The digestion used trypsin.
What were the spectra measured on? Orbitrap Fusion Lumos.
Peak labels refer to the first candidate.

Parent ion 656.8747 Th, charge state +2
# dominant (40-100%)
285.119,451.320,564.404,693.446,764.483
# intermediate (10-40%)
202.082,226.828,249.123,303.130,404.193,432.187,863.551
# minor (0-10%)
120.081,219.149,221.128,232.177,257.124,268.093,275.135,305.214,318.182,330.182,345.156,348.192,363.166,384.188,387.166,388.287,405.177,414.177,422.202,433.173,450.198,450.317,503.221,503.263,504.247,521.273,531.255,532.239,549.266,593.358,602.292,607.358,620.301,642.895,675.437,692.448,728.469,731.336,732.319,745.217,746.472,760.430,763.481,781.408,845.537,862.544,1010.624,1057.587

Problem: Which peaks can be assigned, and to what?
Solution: immonium F (120.081); b2 (202.082); internal-TF-CO (221.128); internal-TF (249.123); a3 (275.135); b3-H2O (285.119); b3 (303.130); intact tag (305.214); internal-FVA (318.182); internal-TFV-H2O (330.182); internal-NTF-H2O (345.156); internal-TFV (348.192); internal-NTF (363.166); a4 (422.202); b4-H2O (432.187); b4-NH3 (433.173); b4 (450.198); y1 (451.320); a5 (521.273); b5-H2O (531.255); b5-NH3 (532.239); b5 (549.266); y2 (564.404); b6-H2O (602.292); b6 (620.301); y3-H2O (675.437); y3 (693.446); b7-H2O (731.336); b7-NH3 (732.319); y4-H2O (746.472); y4 (764.483); y5-H2O (845.537); y5 (863.551); y6 (1010.624)

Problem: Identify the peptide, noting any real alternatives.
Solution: SNTFVAELK[TMTpro] (high, 99%)

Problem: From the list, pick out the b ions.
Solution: b2, b3, b4, b5 and b6.

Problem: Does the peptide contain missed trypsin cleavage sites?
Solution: No site was missed.

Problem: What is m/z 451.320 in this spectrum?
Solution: Identity of m/z 451.320: y1 - the last residue (K), charge 1+.

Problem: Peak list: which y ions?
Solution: y1, y2, y3, y4, y5 and y6.